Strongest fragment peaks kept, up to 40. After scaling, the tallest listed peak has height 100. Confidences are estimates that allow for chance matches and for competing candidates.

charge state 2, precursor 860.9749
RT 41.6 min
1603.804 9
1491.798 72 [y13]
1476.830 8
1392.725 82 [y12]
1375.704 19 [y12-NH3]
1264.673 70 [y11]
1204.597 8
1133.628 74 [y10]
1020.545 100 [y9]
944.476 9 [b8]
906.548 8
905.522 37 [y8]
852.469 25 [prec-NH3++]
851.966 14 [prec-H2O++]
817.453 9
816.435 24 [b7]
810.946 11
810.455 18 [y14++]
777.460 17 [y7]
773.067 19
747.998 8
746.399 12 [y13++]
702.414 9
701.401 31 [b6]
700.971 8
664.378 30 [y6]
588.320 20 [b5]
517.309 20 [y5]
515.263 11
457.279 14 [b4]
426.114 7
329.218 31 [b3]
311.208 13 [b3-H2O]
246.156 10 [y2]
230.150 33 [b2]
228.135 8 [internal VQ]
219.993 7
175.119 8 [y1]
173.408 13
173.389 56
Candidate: TKVQMIDQLFSAIAR
Est. probability: 99%
PTMs: none | Molecular formula: C76H129N21O22S | Theoretical neutral mass: 1719.9342 Da | Mass error: +0.6 ppm | Bond coverage: 12 of 14 | From protein: Uncharacterized protein (FEAC_07730, A0A0D8FWN4) | Precursor neutral mass: 1719.935 Da

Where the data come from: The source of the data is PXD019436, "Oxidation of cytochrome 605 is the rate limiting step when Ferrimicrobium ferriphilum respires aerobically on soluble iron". organism=Ferrimicrobium acidiphilum DSM 19497. Experimental condition: run type: fraction series; strain: DSM 19497; material: cells; fraction: basic reverse phase fraction 05. For digestion, trypsin was used. Measured on Orbitrap Fusion (HCD).